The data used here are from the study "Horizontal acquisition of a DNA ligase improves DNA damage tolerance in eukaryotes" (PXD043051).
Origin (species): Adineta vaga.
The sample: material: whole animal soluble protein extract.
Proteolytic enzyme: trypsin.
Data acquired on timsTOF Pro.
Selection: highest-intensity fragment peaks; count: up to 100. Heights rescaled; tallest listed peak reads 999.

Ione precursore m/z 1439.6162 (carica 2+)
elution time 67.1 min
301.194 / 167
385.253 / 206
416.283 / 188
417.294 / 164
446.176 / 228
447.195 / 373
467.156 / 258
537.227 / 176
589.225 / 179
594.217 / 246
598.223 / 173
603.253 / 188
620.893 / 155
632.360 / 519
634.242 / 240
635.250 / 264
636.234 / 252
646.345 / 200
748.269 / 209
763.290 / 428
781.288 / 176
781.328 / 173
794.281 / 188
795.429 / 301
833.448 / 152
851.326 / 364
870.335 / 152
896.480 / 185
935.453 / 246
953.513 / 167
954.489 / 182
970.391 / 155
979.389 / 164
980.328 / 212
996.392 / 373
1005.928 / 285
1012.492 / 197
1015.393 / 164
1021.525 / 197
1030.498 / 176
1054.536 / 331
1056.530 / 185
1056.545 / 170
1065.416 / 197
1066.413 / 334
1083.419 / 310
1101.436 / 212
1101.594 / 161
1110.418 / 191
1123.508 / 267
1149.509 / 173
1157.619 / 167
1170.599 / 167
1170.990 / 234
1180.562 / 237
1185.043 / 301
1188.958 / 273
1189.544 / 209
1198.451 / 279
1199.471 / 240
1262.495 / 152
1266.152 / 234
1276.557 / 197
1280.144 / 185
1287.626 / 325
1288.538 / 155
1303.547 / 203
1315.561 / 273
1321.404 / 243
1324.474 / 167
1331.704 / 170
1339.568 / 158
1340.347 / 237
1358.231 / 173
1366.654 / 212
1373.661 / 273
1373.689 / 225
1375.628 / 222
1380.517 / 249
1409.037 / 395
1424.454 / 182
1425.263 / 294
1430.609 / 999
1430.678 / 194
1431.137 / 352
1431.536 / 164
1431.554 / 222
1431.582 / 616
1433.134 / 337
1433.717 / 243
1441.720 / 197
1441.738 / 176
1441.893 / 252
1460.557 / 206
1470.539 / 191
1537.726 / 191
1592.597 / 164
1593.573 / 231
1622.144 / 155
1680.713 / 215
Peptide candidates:
1. ESSTNDFSQSDSGYSMTTATYE(+14.02)SLAGK, long shot, 35%
2. something else, likely, 65%
Peak labels:
b7-H2O	763.29
b7	781.29
b9	996.39
y10	1054.54
b10-H2O	1065.42
b10	1083.42
b11	1198.45
b13-H2O	1324.47
y13	1373.66
p-H2O 2+	1430.61
b15	1592.60